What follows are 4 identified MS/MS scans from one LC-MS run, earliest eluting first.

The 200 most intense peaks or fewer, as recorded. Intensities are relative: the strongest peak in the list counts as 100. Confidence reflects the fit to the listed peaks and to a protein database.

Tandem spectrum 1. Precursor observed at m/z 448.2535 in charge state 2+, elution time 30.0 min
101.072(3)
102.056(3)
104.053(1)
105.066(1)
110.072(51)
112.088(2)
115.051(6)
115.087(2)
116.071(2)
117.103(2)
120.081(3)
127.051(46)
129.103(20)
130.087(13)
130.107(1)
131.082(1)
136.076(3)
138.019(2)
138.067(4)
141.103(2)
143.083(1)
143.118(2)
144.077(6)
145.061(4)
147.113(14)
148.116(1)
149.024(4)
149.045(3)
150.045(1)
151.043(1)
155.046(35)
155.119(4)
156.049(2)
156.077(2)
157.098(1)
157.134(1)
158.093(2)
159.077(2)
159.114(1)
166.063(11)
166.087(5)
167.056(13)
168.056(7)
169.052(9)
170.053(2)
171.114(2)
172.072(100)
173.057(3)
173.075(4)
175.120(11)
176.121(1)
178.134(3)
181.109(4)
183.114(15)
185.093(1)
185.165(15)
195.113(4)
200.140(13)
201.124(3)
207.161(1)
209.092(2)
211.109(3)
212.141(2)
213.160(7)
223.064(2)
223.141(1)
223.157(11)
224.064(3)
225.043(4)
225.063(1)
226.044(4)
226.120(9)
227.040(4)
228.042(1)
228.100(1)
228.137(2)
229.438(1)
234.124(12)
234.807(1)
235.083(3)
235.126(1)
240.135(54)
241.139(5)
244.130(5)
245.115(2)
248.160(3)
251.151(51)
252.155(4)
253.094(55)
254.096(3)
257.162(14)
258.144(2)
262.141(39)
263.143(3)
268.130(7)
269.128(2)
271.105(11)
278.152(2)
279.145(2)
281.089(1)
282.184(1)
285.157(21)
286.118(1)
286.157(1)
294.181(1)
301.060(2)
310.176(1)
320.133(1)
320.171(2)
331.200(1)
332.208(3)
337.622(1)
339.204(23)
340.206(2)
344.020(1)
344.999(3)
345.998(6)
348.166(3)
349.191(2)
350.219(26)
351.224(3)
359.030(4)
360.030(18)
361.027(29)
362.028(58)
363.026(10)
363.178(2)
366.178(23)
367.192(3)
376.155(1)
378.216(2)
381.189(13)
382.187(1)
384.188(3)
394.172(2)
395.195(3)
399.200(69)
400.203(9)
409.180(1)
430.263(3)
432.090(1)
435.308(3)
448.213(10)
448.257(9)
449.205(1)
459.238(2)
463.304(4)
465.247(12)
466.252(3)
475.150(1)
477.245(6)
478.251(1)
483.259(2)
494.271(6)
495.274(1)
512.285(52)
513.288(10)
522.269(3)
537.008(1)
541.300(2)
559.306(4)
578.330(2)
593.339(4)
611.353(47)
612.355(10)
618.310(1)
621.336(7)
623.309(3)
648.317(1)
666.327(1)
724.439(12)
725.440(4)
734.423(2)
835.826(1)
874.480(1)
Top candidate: GNIVLHDK
Confidence: firm, 99%
Peak assignments:
y1 147.113
y2 262.141
y3 399.200
y4 512.285
y5 611.353
y6 724.439
b2 172.072
b3 285.157
y1-18 129.103
y1-17 130.087
y2-18 244.130
y2-17 245.115
y3-18 381.189
y4-18 494.271
y5-18 593.339
b2-17 155.046
b3-17 268.130
a2 144.077
a3 257.162
parent^2 448.257
int. IV-28 185.165
int. NI-28 200.140
int. IV 213.160
int. LH-28 223.157
int. NI 228.137
int. LH 251.151
int. HD 253.094
int. VLH 350.219
int. LHD 366.178
int. IVLH 463.304
int. VLHD 465.247
imm. H 110.072
y1-18 isotope 130.107
y1 isotope 148.116
b2-17 isotope 156.049
b2 isotope 173.075
int. LH isotope 252.155
int. HD isotope 254.096
y2 isotope 263.143
b3 isotope 286.157
int. VLH isotope 351.224
y3 isotope 400.203
int. VLHD isotope 466.252
y4-18 isotope 495.274
y4 isotope 513.288
y5 isotope 612.355
y6 isotope 725.440

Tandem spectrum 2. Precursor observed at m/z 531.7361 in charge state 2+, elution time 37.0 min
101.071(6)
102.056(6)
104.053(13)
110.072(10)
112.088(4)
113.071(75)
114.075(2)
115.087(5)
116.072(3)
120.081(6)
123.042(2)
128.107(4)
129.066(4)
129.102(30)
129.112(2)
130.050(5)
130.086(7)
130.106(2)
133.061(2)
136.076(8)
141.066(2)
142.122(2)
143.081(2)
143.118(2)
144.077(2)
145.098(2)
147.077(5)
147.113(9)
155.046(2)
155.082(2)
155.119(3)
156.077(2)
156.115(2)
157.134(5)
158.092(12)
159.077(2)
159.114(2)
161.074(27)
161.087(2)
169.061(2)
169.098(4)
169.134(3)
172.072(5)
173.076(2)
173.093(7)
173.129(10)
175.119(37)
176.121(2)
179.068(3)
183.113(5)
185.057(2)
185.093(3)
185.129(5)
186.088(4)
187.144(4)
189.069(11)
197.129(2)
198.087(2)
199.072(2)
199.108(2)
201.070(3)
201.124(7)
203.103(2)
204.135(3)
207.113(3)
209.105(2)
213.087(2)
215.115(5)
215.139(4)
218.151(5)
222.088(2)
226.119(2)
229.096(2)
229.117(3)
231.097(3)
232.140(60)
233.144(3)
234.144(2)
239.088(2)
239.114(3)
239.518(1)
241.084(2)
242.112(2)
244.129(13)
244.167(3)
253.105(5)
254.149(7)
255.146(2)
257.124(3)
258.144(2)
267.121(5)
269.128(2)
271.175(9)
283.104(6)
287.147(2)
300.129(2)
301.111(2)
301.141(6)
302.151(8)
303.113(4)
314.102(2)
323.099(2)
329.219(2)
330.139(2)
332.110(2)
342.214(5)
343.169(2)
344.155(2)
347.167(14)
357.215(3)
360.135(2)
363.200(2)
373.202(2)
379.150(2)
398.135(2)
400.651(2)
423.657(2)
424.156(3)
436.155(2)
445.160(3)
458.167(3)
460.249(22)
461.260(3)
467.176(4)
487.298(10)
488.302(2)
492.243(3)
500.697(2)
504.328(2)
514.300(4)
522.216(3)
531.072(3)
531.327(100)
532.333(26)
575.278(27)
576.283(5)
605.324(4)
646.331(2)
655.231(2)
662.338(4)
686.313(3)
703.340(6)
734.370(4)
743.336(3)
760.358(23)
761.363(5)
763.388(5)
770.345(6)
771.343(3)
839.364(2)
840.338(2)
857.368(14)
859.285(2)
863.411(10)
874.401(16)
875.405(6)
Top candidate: GMNGQDLDGR
Confidence: firm, 99%
Peak assignments:
y1 175.119
y2 232.140
y3 347.167
y4 460.249
y5 575.278
y6 703.340
y7 760.358
y8 874.401
b2 189.069
b3 303.113
b4 360.135
y1-17 158.092
y2-17 215.115
y3-17 330.139
y6-17 686.313
y6-18^2 343.169
y7-17 743.336
y8-17 857.368
a2 161.074
int. NGQ 300.129
imm. Q 101.071
imm. M 104.053
imm. R-17 112.088
imm. R 129.112
y1 isotope 176.121
y2 isotope 233.144
y5 isotope 576.283
y7 isotope 761.363
y8 isotope 875.405

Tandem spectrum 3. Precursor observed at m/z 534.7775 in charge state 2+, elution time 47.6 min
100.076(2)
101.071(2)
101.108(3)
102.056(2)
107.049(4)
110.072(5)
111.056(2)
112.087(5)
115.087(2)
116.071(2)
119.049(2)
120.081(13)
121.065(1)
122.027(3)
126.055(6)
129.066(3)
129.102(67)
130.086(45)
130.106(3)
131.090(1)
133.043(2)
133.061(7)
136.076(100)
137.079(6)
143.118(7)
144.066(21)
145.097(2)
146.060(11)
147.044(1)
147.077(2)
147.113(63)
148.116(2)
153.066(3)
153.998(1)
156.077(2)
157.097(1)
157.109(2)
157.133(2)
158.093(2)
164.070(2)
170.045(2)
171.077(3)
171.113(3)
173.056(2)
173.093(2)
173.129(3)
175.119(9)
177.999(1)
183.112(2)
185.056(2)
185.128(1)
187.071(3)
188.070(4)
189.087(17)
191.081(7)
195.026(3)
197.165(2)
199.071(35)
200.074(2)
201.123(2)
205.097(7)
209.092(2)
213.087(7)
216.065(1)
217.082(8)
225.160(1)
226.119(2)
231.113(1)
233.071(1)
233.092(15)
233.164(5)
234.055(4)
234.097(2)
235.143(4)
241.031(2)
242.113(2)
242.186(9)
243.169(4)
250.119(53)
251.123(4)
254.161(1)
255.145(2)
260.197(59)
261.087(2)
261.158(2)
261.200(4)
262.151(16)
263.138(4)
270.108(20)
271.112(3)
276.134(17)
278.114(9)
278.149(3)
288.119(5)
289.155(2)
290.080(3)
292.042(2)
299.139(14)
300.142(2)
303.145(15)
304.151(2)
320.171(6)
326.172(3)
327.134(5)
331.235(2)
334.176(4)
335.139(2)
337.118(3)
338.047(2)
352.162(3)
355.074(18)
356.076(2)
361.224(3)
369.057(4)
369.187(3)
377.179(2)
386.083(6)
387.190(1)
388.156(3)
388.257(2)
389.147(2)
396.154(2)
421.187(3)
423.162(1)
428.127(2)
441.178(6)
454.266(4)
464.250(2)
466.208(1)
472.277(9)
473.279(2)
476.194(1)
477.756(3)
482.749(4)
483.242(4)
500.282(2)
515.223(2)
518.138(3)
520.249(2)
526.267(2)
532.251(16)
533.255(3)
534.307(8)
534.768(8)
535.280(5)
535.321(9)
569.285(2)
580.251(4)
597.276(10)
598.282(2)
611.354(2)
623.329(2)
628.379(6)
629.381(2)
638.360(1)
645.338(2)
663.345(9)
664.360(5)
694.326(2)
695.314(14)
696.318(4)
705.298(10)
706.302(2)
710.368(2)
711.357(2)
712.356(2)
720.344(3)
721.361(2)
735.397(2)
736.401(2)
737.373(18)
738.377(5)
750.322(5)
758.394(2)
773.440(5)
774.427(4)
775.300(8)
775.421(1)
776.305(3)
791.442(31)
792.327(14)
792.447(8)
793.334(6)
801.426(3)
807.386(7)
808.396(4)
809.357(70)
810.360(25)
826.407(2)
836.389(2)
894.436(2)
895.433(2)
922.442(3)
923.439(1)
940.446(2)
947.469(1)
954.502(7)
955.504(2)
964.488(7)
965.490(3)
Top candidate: NYYRPDLK
Confidence: firm, 99%
Peak assignments:
y1 147.113
y2 260.197
y4 472.277
y5 628.379
y6 791.442
y7 954.502
y7^2 477.756
b2 278.114
b3 441.178
b4 597.276
b5 694.326
b6 809.357
b7 922.442
y1-18 129.102
y1-17 130.086
y2-18 242.186
y2-17 243.169
y4-18 454.266
y5-17 611.354
b2-17 261.087
b3-18 423.162
b4-17 580.251
b6-17 792.327
a2 250.119
a4 569.285
parent-17^2 526.267
int. PD 213.087
int. RP 254.161
int. YY-28 299.139
int. YR 320.171
int. PDL 326.172
int. YY 327.134
int. RPD 369.187
int. YRPD 532.251
imm. K 101.108
imm. R-17 112.087
imm. Y 136.076
y1-18 isotope 130.106
y1-17 isotope 131.090
imm. Y isotope 137.079
y1 isotope 148.116
a2 isotope 251.123
y2 isotope 261.200
int. YY-28 isotope 300.142
y4 isotope 473.279
int. YRPD isotope 533.255
b4 isotope 598.282
y5 isotope 629.381
y6 isotope 792.447
b6-17 isotope 793.334
b6 isotope 810.360
b7 isotope 923.439
y7 isotope 955.504

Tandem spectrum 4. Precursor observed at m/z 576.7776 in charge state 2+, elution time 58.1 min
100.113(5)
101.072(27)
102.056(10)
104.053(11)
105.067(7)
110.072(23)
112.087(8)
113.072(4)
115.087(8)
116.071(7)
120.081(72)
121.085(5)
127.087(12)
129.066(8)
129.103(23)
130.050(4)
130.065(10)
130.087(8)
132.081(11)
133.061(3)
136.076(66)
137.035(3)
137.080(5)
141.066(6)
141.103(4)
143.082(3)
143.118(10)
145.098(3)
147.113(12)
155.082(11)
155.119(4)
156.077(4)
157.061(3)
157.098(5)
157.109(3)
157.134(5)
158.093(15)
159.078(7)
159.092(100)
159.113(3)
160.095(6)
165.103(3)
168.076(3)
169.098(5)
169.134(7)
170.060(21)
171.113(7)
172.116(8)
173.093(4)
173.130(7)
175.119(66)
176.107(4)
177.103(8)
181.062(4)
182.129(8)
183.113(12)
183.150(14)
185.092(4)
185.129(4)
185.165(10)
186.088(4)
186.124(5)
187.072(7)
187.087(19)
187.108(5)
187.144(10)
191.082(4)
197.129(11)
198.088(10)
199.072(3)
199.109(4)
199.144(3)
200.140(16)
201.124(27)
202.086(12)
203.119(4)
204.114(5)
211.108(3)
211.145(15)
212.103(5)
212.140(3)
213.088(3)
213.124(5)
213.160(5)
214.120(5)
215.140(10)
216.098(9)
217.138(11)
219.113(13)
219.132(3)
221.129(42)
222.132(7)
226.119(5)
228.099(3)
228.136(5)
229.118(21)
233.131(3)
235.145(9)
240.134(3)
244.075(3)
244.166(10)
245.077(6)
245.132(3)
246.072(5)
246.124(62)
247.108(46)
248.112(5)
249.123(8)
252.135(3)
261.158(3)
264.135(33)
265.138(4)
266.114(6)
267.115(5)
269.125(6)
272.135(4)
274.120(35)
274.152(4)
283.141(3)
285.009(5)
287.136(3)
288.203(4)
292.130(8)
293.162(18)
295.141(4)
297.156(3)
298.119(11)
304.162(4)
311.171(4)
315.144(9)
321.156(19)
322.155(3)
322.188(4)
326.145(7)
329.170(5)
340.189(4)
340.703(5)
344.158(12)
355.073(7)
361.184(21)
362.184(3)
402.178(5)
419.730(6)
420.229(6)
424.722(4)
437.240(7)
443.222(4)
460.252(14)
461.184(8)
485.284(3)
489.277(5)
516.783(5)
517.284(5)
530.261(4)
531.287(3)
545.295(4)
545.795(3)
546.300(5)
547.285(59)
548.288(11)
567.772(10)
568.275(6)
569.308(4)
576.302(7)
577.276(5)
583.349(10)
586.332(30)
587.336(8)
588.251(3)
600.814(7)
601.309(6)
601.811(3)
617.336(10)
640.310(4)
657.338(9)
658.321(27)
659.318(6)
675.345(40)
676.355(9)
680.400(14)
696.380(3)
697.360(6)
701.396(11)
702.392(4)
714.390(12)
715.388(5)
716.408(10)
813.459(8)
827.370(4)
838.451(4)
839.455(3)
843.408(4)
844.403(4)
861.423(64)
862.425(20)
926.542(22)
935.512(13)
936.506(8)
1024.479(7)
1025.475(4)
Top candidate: QYWQSVGER
Confidence: firm, 99%
Peak assignments:
y1 175.119
y2 304.162
y3 361.184
y4 460.252
y5 547.285
y6 675.345
y7 861.423
y8 1024.479
b2 292.130
y1-18 157.109
y1-17 158.093
y2-17 287.136
y3-17 344.158
y4-17 443.222
y5-17 530.261
y6-18 657.338
y6-17 658.321
y6-18^2 329.170
y7-18 843.408
y7-17 844.403
b2-18 274.120
b3-17 461.184
a1 101.072
a2 264.135
parent-18^2 567.772
int. WQS 402.178
imm. E 102.056
imm. R-17 112.087
imm. Y 136.076
imm. W 159.092
imm. Y isotope 137.080
imm. W isotope 160.095
a2 isotope 265.138
y3 isotope 362.184
y5 isotope 548.288
parent-18^2 isotope 568.275
y7 isotope 862.425
y8 isotope 1025.475

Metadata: The sample comes from Arabidopsis thaliana. Bead-bound IP proteins denatured in GdmCl, filter-aided (10 kDa) trypsin digestion, C18 StageTip desalting; nano-LC C18 90 min gradient on Q Exactive Plus, top-20 DDA HCD. Digestion of the proteins employed trypsin. The instrument in this experiment was Q Exactive Plus; ions were fragmented by HCD.